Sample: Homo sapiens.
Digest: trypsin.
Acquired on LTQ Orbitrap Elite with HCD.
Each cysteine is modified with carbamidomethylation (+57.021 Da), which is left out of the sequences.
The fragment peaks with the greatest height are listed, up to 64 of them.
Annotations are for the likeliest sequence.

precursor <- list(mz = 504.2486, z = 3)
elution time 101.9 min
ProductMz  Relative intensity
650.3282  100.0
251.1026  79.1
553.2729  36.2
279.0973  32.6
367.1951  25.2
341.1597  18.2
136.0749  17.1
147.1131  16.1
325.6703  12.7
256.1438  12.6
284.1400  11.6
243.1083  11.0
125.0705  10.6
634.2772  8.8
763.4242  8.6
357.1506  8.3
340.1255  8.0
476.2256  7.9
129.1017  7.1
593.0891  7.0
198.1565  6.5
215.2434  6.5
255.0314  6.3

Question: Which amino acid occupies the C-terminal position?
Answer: Lysine [K].

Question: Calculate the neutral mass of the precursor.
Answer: By the relation M = (m/z − 1.00728) × 3, M is 1509.724 Da.

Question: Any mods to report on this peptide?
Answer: Negative.

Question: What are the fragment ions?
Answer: y1 +K at 147.1131, y3 +GY at 367.1951, y4 +W at 553.2729, y5 +P at 650.3282, y5++ at 325.6703, y6 +L at 763.4242, b2 +DY at 279.0973, b5 +INQ at 634.2772, y1-H2O at 129.1017, a2 at 251.1026, int. NQ at 243.1083, int. PW-CO at 256.1438, int. PW at 284.1400, int. PWG at 341.1597, int. NQN at 357.1506, Imm-Y at 136.0749

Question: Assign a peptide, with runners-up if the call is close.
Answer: DYINQNLPWGYK
Est. probability: 0.99

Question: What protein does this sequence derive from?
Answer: Alpha-2-HS-glycoprotein (AHSG, P02765), residues 46 to 57.

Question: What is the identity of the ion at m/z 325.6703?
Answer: Peak at m/z 325.6703, assigned y5++: the last 5 residues (PWGYK), charge 2+.

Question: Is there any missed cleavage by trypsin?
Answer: Zero.

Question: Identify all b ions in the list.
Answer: b2 and b5.